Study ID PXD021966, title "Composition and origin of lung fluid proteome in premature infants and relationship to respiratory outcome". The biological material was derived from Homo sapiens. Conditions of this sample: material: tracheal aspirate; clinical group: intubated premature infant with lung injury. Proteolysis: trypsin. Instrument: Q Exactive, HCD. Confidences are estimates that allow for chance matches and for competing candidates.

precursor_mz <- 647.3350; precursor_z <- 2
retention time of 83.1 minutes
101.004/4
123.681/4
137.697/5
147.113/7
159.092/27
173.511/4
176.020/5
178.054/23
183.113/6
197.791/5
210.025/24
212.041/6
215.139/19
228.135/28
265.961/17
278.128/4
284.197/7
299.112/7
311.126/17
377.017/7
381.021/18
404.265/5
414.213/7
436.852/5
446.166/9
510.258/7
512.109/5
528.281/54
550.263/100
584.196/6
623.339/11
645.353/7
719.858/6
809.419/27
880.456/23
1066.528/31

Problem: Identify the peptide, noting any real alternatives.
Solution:
#1 LNWAWISFEK	99%

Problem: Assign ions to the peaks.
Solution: 147.113 (y1+); 159.092 (Imm-W); 228.135 (b2+); 414.213 (b3+); 510.258 (y4+); 623.339 (y5+); 809.419 (y6+); 880.456 (y7+); 1066.528 (y8+)

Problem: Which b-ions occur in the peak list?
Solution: b2 and b3.

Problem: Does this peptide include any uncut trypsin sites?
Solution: Count: 0.

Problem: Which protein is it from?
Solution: FRAS1-related extracellular matrix protein 2 (FREM2, Q5SZK8), residues 1766 to 1775.